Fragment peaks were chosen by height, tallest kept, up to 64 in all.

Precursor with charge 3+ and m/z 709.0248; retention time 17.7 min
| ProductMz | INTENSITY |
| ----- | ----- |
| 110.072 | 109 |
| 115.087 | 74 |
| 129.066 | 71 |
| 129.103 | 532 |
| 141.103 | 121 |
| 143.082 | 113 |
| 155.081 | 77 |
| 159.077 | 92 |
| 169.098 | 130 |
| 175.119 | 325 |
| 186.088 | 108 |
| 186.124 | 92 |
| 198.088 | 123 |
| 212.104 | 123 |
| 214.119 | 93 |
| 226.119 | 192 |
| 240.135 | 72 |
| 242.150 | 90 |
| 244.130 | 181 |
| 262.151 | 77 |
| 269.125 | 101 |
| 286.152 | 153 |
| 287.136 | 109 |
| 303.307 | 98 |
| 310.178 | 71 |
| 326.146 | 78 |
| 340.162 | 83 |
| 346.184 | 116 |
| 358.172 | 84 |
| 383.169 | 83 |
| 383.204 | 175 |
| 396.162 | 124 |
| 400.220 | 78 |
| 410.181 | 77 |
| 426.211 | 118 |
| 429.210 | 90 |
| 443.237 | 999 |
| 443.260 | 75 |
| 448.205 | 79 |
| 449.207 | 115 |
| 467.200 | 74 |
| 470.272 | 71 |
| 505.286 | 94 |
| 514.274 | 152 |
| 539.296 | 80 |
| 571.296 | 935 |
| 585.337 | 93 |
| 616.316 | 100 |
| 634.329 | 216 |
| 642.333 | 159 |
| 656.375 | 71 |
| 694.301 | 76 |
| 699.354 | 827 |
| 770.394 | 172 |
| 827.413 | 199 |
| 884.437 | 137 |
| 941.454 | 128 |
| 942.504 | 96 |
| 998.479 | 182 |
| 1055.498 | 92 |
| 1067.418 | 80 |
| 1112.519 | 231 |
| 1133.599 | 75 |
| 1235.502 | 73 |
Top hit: GKGTVAAAASGAAGGGGGGAGAGAPGGGR
Confidence: confident
Error: +5.0 ppm
Explained intensity: 66%
Backbone bonds with an ion: 19 of 28
Protein: Integrator complex subunit 3 (Ints3, Q7TPD0)
Position in protein: 6-34
Order not shown by the fragments: G1-K2, G3-V5, A9-A12
Marked peaks: 115.087 -> internal AA-CO | 129.066 -> internal GA | 143.082 -> internal AA | 155.081 -> internal PG | 159.077 -> internal GT | 169.098 -> b2-NH3 | 175.119 -> y1 | 186.088 -> internal AGG | 186.124 -> b2 | 212.104 -> internal PGG | 214.119 -> internal AAA | 226.119 -> b3-NH3 | 242.150 -> internal VAA | 269.125 -> internal PGGG | 286.152 -> y7^2 | 287.136 -> internal AASG | 346.184 -> y4 | 426.211 -> y5-NH3 | 443.237 -> y5 | 443.260 -> b5 | 514.274 -> y6 | 571.296 -> y7 | 585.337 -> b7 | 642.333 -> y8 | 656.375 -> b8 | 699.354 -> y9 | 770.394 -> y10 | 827.413 -> y11 | 884.437 -> y12 | 941.454 -> y13 | 942.504 -> b12 | 998.479 -> y14 | 1055.498 -> y15 | 1112.519 -> y16

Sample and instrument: The specimen is from Mus musculus. Recorded for this sample: strain: C57BL/6J; material: isolated lung alveolar type 2 cells; genotype: Sftpc I73T knock-in (I73T/CreERT). Digested with trypsin. For these measurements the instrument was Q Exactive HF and fragmentation was done by HCD.